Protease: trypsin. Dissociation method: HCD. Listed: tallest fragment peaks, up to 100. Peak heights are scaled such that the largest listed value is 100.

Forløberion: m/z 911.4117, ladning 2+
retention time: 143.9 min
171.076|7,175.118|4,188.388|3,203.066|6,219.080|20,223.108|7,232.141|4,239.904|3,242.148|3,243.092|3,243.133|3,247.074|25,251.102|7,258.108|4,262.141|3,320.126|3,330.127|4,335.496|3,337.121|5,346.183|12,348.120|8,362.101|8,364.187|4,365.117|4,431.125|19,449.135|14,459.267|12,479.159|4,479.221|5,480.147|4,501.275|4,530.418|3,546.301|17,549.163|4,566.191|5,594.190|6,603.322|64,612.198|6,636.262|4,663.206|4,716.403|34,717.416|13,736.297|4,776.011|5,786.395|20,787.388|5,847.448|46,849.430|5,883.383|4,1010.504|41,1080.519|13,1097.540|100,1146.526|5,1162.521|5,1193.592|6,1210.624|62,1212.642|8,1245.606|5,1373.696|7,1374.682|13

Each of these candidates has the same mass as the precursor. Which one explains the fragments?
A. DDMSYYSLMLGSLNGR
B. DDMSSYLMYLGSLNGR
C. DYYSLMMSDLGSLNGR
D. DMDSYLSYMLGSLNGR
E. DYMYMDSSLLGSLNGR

Best fit: D

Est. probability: 99%
Matched peaks: 1097.540 -> y10, 603.322 -> y6, 1210.624 -> y11, 847.448 -> y8, 1010.504 -> y9, 716.403 -> y7, 247.074 -> b2, 219.080 -> a2, 431.125 -> b4-H2O, 546.301 -> y5, 449.135 -> b4, 1080.519 -> y10-NH3, 346.183 -> y3, 459.267 -> y4, 362.101 -> b3, 1373.696 -> y12, 223.108 -> internal SY-CO, 251.102 -> internal SY, 594.190 -> b5-H2O, 1193.592 -> y11-NH3, 612.198 -> b5, 203.066 -> internal DS, 175.118 -> y1, 364.187 -> internal SYL, 232.141 -> y2